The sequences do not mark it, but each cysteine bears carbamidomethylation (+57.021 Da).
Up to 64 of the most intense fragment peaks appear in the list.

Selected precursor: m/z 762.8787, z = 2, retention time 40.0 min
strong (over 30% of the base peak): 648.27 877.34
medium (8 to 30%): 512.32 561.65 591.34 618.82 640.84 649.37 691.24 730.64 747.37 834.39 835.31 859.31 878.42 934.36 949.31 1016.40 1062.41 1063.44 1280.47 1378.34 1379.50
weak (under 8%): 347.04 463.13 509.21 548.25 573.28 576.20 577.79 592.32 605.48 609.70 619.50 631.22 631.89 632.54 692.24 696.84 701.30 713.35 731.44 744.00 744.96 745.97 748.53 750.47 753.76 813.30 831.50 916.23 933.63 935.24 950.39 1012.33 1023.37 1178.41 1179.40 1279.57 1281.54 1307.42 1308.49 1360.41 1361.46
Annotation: 347.04: y3; 591.34: y5; 648.27: y6; 747.37: y7; 834.39: y8; 949.31: y9; 1062.41: y10; 1280.47: y12; 640.84: y12++; 463.13: b4; 576.20: b5; 691.24: b6; 877.34: b8; 934.36: b9; 1178.41: b11; 1279.57: b12; 573.28: y5-H2O; 631.22: y6-NH3; 859.31: b8-H2O; 548.25: a5; 753.76: parent-H2O++; 592.32: y5 iso1; 649.37: y6 iso1; 692.24: b6 iso1; 748.53: y7 iso1; 835.31: y8 iso1; 878.42: b8 iso1; 935.24: b9 iso1; 950.39: y9 iso1; 1063.44: y10 iso1; 1179.40: b11 iso1; 1281.54: y12 iso1
Putative IDs:
  LMAM(ox)IDSVGPM(ox)TVK, 0.98
Modified residues: oxidation on M4 and oxidation on M11
Formula: C64H113N15O21S3
Intensity explained: 69%
Bonds covered: 9 of 13
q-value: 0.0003
Protein match: Testis-expressed protein 101 (Tex101, Q9JMI7)
Residues whose order the peaks leave open: L1-M2, A3-M4, P10-M11, V13-K14

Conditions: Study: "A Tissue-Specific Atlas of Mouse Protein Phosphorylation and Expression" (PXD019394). The sample analysed here came from Mus musculus. Conditions of this sample: run type: fraction series; material: testis; extract: phosphopeptides, SCX-IMAC enrichment; fraction: 6. The enzyme used for digestion was trypsin. The fragmentation method was CID, and the measurements were made on LTQ Orbitrap. Expect fragment mass errors of up to 0.5 m/z.